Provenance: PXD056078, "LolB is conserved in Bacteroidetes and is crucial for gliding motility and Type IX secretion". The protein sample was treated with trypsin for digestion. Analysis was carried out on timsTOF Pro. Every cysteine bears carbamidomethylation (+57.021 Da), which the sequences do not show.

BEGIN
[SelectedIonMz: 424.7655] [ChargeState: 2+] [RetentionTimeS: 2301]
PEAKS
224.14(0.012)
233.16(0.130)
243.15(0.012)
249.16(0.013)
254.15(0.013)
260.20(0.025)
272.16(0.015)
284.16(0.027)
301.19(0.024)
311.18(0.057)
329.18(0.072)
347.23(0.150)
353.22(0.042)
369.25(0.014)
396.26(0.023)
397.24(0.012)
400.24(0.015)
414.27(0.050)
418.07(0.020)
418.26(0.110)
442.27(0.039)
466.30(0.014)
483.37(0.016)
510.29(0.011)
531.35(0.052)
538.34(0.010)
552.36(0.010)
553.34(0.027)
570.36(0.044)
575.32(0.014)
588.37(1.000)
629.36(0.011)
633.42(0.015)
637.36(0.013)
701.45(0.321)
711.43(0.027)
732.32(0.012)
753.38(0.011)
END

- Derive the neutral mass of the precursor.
  The expression (m/z − 1.00728) × 2 evaluates to 847.516 Da.

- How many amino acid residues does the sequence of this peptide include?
  It has 8 residues.

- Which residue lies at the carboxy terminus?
  Lysine, i.e. K.

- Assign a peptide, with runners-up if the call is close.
  FIGLASLK 0.99

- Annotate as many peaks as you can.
  233.16 -> a2; 243.15 -> b2-H2O; 260.20 -> y2; 272.16 -> int LAS; 329.18 -> int GLAS; 347.23 -> y3; 418.26 -> y4; 531.35 -> y5; 570.36 -> y6-H2O; 588.37 -> y6; 701.45 -> y7